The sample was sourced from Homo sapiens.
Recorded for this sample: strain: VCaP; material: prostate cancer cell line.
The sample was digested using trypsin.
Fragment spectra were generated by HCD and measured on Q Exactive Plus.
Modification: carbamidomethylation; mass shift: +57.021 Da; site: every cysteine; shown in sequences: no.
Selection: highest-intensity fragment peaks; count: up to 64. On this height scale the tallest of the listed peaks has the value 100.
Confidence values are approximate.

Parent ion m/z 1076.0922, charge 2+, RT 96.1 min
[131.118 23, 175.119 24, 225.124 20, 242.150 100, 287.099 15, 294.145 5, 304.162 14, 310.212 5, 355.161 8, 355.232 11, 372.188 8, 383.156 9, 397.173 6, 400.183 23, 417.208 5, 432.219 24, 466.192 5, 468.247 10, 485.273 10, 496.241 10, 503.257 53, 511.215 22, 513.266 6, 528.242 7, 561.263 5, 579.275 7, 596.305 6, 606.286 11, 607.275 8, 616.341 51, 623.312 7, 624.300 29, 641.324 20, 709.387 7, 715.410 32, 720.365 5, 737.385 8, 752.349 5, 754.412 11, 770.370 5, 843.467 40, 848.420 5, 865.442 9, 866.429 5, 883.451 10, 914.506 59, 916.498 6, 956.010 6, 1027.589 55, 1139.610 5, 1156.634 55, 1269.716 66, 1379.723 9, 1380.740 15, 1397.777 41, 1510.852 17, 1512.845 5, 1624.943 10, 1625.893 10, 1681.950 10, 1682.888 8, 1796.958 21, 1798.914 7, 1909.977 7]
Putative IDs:
* LQLNGNLQLELAQVLAQER with an M+1 precursor (90%)
Elemental formula: C93H160N28O30
Calculated monoisotopic mass: 2149.1855 Da
Bond coverage: 15 of 18
Residues the ladder does not order: L1-Q2, N4-N6
Identified fragments:
175.119: y1
225.124: b2-NH3
242.150: b2
304.162: y2
355.232: b3
432.219: y3
503.257: y4
616.341: y5
623.312: b6-NH3
715.410: y6
843.467: y7
914.506: y8
1027.589: y9
1139.610: y10-NH3
1156.634: y10
1269.716: y11
1380.740: y12-NH3
1397.777: y12
1510.852: y13